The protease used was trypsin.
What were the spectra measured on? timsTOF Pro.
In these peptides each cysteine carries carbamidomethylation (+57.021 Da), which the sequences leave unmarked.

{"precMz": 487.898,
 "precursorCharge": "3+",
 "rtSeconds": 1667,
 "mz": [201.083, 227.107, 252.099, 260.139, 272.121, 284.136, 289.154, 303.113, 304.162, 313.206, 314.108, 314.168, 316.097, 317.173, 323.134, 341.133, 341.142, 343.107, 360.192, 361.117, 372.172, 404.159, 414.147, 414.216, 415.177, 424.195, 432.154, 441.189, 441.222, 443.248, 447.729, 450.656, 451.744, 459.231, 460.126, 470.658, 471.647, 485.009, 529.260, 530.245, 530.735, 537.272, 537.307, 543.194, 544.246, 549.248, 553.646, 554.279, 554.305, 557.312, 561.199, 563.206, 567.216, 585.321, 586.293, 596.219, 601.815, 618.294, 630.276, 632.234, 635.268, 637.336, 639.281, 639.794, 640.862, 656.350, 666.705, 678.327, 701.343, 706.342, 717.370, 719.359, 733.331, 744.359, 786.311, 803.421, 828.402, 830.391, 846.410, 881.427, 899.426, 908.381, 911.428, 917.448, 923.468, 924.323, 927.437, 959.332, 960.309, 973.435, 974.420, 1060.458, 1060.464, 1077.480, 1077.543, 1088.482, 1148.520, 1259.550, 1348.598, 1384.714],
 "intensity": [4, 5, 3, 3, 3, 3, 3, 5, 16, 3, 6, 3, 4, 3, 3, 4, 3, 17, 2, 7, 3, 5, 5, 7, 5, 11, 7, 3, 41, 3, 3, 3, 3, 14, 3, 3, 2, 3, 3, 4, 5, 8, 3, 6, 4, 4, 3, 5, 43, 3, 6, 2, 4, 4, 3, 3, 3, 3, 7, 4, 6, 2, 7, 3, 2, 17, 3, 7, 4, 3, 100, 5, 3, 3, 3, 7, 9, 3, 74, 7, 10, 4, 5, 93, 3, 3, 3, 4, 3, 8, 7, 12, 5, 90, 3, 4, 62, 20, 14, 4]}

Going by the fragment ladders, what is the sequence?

Given a precursor m/z of 487.898 and a charge of 3+, the neutral mass equals 1460.672 Da.

For the y series, read from the C-terminus and start from water plus a proton (19.018):
y2 304.162: +285.144 = a mass that would fit E + R, or V + W
y3 441.222: +137.060 = H
y4 554.305: +113.083 = L/I
y5 717.370: +163.065 = Y
y6 846.410: +129.040 = E
y7 917.448: +71.038 = A
y8 1077.480: +160.032 = C(+57.02)
y9 1148.520: +71.040 = A
y11 1348.598: +200.078 = a mass that would fit A + E
Step from the final y ion to the whole peptide (MH+): 113.08 = L/I

The b-ion series, read from the N-terminus, with a start of 1.007 (one proton):
b? 314.168: +313.161 = a gap, left open
b? 908.381: +594.213 = a gap, left open

Combined: L[200.078 Da]ACAEYLH[285.144 Da]. These steps give only the mass of each gap. Any L could be I.

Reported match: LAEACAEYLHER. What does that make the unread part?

- AE: calculated 200.080, observed 200.078
- ER: calculated 285.144, observed 285.144
The peptide's calculated mass is 1460.672 Da.

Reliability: near certain, 99%
Interpreted peaks: 303.113 [internal ACA]; 304.162 [y2]; 314.168 [b3]; 343.107 [internal EAC-H2O]; 361.117 [internal EAC]; 414.216 [internal YLH]; 424.195 [y3-NH3]; 432.154 [internal AEAC]; 441.222 [y3]; 459.231 [y7^2]; 530.245 [y8-H2O^2]; 530.735 [y8-NH3^2]; 537.272 [y4-NH3]; 554.305 [y4]; 630.276 [y10-H2O^2]; 639.281 [y10^2]; 717.370 [y5]; 828.402 [y6-H2O]; 846.410 [y6]; 908.381 [b8]; 917.448 [y7]; 1060.458 [y8-NH3]; 1077.480 [y8]; 1148.520 [y9]; 1259.550 [y10-H2O]; 1348.598 [y11]